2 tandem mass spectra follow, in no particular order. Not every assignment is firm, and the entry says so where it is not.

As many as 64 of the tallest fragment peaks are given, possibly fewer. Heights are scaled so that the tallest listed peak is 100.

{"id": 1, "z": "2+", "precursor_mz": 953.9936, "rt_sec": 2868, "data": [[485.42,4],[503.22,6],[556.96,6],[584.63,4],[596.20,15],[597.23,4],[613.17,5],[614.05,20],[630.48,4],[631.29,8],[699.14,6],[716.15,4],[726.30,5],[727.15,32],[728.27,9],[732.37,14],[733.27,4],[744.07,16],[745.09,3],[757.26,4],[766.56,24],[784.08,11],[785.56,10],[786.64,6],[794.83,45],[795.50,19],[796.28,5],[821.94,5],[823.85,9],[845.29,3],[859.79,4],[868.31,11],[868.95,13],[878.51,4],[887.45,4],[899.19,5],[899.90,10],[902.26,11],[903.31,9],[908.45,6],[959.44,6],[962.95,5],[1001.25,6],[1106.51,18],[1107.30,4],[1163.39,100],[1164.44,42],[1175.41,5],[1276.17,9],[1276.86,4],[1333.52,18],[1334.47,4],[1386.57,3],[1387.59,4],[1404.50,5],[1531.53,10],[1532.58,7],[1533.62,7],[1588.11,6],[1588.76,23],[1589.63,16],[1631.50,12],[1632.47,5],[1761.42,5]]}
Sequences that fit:
1) (cam)-NFGPTGIGFGGLTQQVEK, 0.80
Neutral mass: 1905.973 Da
Fragment ions:
| m/z | ion |
|---|---|
| 503.22 | y4 |
| 732.37 | y6 |
| 845.29 | y7 |
| 902.26 | y8 |
| 959.44 | y9 |
| 1106.51 | y10 |
| 1163.39 | y11 |
| 1333.52 | y13 |
| 1531.53 | y15 |
| 766.56 | y15^2 |
| 1588.76 | y16 |
| 794.83 | y16^2 |
| 868.31 | y17^2 |
| 744.07 | b7 |
| 1175.41 | b12 |
| 1404.50 | b14 |
| 1631.50 | b16 |
| 556.96 | b5-17 |
| 614.05 | b6-17 |
| 726.30 | b7-18 |
| 727.15 | b7-17 |
| 784.08 | b8-17 |
| 1386.57 | b14-18 |
| 1387.59 | b14-17 |
| 716.15 | a7 |
| 631.29 | y5 or b6 |
| 728.27 | b7-17 isotope |
| 733.27 | y6 isotope |
| 745.09 | b7 isotope |
| 1164.44 | y11 isotope |
| 1334.47 | y13 isotope |
| 1589.63 | y16 isotope |
| 1632.47 | b16 isotope |

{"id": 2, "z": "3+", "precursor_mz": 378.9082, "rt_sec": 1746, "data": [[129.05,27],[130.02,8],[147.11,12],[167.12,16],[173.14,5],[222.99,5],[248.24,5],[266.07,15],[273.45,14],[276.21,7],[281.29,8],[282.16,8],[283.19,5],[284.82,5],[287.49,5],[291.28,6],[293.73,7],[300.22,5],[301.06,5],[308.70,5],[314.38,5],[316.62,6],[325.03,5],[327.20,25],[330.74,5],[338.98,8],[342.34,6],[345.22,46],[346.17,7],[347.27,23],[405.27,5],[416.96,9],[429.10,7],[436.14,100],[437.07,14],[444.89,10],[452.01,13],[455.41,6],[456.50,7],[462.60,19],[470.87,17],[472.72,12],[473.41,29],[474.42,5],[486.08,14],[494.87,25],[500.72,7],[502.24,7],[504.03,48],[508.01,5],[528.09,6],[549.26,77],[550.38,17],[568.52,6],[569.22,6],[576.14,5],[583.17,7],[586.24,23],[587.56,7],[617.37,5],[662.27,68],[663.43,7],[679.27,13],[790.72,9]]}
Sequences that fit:
1) (cam)-HAVALLKPTK, 0.70
2) H(cam)AVALLKPTK, 0.20
Localization is not certain.
Neutral mass: 1133.703 Da
Fragment ions under the best match:
| m/z | ion |
|---|---|
| 147.11 | y1 |
| 345.22 | y3 |
| 586.24 | y5 |
| 293.73 | y5^2 |
| 470.87 | y9^2 |
| 266.07 | b2 |
| 436.14 | b4 |
| 549.26 | b5 |
| 662.27 | b6 |
| 494.87 | b9^2 |
| 129.05 | y1-18 |
| 327.20 | y3-18 |
| 167.12 | a1 |
| 437.07 | b4 isotope |
| 550.38 | b5 isotope |
| 663.43 | b6 isotope |

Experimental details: Biological source: Mus musculus. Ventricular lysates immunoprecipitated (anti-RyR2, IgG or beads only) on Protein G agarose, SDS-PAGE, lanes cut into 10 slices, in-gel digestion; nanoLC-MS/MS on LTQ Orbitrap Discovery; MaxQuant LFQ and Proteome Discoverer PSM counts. Proteins were subjected to digestion with trypsin. Fragmentation: CID; instrument: LTQ Orbitrap Discovery. Expect fragment mass errors of up to 0.5 m/z.